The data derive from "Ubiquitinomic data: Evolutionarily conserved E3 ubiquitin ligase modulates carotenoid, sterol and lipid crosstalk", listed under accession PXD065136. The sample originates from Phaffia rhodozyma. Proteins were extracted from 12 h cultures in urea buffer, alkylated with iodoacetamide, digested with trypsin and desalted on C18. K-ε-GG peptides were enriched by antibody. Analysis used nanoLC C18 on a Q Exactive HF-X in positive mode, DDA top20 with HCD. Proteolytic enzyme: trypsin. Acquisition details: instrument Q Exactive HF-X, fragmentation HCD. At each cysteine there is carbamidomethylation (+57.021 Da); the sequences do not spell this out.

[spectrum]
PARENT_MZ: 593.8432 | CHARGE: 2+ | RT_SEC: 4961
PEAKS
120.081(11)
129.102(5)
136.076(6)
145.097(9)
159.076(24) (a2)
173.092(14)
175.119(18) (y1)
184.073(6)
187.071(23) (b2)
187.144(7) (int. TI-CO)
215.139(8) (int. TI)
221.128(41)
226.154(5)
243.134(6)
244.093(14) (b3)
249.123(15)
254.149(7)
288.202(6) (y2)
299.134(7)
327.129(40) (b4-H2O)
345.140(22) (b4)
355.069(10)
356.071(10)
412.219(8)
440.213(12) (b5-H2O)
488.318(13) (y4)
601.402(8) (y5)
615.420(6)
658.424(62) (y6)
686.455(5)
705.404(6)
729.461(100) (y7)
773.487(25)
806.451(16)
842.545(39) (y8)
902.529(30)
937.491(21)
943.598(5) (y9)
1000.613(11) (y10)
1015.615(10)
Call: DAGTIAGLTVLR
Probability: 0.99
Molecular formula: C51H91N15O17; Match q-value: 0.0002; Organism: Phaffia rhodozyma; Neutral mass: 1185.672 Da; Order not shown by the fragments: D1-A2, T9-V10
Likely interfering peptide: TAIESATLLLR (2+, m/z 594.35): b2 173.092, y5 615.420, y6 686.455, y7 773.487, y8 902.529, y9 1015.615